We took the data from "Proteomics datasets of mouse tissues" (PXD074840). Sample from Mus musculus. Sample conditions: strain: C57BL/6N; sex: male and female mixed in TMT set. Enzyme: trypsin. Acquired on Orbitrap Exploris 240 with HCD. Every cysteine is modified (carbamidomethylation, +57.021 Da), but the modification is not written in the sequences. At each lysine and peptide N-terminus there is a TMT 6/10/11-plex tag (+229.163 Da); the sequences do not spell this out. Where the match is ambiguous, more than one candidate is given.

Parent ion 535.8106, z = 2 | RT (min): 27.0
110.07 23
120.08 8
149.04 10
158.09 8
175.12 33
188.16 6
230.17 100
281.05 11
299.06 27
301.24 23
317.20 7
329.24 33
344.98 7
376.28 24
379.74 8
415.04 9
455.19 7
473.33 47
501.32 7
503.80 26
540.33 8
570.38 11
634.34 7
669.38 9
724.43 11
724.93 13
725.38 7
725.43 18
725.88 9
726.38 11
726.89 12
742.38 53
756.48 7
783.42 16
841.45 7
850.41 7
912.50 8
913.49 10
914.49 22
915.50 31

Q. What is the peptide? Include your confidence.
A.
  VPNENIR: firm

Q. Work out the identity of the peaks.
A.
175.12,y1 +R
742.38,y6
329.24,b1 +V
540.33,b3 +PN
669.38,b4 +E
783.42,b5 +N
158.09,y1-NH3
301.24,a1
455.19,internal PNEN
230.17,intact tag

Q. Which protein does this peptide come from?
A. Histone-lysine N-methyltransferase Smyd1 (Smyd1, P97443), residues 99 to 105.

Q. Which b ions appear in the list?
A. b1, b3, b4 and b5.

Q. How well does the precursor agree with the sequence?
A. Expected m/z 535.8114; deviation -1.5 ppm.